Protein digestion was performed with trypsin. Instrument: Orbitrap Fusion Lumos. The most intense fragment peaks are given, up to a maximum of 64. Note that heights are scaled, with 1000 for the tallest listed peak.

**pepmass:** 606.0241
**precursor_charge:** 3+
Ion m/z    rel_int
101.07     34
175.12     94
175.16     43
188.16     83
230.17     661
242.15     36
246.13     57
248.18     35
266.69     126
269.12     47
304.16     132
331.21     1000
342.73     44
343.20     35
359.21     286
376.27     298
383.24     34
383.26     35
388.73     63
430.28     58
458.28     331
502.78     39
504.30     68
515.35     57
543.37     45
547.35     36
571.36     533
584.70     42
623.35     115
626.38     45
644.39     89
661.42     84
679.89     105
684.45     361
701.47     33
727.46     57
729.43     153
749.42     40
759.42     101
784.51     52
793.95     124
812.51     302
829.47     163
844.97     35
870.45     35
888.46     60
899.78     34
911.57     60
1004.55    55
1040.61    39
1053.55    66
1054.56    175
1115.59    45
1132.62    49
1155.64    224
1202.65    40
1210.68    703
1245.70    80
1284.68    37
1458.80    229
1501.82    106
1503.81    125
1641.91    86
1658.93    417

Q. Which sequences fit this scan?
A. [TMT6plex]-EVLLQVEDERK[TMT6plex]
Match probability: 0.99
Alternatives: none in contention

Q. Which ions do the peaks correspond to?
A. y1 at 376.27, y2++ at 266.69, y3 at 661.42, y3++ at 331.21, y4++ at 388.73, y6 at 1004.55, y6++ at 502.78, y7 at 1132.62, y8 at 1245.70, y8++ at 623.35, y9++ at 679.89, y10++ at 729.43, b1 at 359.21, b2 at 458.28, b3 at 571.36, b4 at 684.45, b5 at 812.51, b6 at 911.57, b7 at 1040.61, b8 at 1155.64, b9 at 1284.68, y2-NH3 at 515.35, y3-NH3 at 644.39, y4-NH3 at 759.42, y5-NH3 at 888.46, y7-NH3 at 1115.59, a2 at 430.28, a3 at 543.37, a5 at 784.51, int(LQ) at 242.15, immonium Q at 101.07, whole tag at 230.17

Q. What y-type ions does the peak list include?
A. y1, y2, y3, y4, y6, y7, y8, y9 and y10.